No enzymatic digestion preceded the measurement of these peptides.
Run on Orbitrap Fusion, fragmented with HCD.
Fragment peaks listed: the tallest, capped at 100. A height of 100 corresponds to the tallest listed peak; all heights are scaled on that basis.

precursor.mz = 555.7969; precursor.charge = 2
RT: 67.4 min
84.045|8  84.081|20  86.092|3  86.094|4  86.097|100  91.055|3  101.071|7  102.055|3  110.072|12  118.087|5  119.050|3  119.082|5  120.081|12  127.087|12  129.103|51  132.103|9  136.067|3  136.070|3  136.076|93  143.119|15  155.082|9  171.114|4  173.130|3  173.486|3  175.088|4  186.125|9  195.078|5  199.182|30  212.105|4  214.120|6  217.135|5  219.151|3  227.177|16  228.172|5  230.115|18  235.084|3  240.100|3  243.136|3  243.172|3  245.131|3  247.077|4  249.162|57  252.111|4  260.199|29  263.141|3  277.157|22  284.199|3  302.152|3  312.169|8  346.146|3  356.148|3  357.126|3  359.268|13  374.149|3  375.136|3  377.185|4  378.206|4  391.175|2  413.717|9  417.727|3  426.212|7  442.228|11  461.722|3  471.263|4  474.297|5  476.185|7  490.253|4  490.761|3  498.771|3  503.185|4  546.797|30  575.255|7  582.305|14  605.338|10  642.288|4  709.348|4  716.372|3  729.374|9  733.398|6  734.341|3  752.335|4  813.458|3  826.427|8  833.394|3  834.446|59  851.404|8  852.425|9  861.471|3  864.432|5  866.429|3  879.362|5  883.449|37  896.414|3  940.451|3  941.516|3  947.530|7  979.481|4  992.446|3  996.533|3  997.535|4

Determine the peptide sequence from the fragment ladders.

The precursor at m/z 555.7969, charge 2+, has a neutral mass of 1109.579 Da.

Reading the y ions from the C-terminus, with water plus a proton (19.018) as the start:
y1 132.103: +113.085 = L/I
y2 260.199: +128.096 = K
y3 359.268: +99.069 = V
y4 474.297: +115.029 = D
y5 605.338: +131.041 = M
y6 733.398: +128.060 = Q
y7 834.446: +101.048 = T
y8 947.530: +113.084 = L/I
Whole peptide (MH+) minus the last y ion: 163.06 = Y

From the N-terminus, the b series, with one proton (1.007) as its origin:
b2 277.157: +276.150 = a gap that fits L/I + Y (order open)
b3 378.206: +101.049 = T
b? 752.335: +374.129 = a gap that this step does not resolve
b? 851.404: +99.069 = V
Remainder from the last b ion to MH+ minus water: 241.17 = a gap that fits K + L/I (order open)

The matching peptide is YLTQMDVKL; 1109.579 Da is its calculated mass. Caveat: nothing in these steps tells L from I.

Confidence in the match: almost certain
Identified fragments: {"86.097": "immonium L/I", "136.076": "immonium Y", "834.446": "y7", "249.162": "a2", "546.797": "p-H2O^2", "260.199": "y2", "277.157": "b2", "84.081": "immonium K-NH3", "230.115": "internal-TQ", "359.268": "y3", "605.338": "y5", "132.103": "y1", "851.404": "b7", "84.045": "immonium Q-NH3", "101.071": "immonium Q", "476.185": "internal-TQMD", "947.530": "y8", "733.398": "y6", "474.297": "y4", "228.172": "internal-VK", "247.077": "internal-MD", "378.206": "b3", "752.335": "b6", "490.253": "b8^2", "212.105": "internal-TQ-H2O", "833.394": "b7-H2O", "243.172": "y2-NH3", "375.136": "internal-QMD", "417.727": "y7^2", "716.372": "y6-NH3", "346.146": "internal-MDV"}
Probable second peptide in the scan: ILGPFGVNHGV, 2+, precursor 555.31. Ions: y1 118.087, b2 227.177, b3 284.199, y3 312.169, y4 426.212, y6 582.305, y7 729.374, y8 826.427, y9 883.449, y10 996.533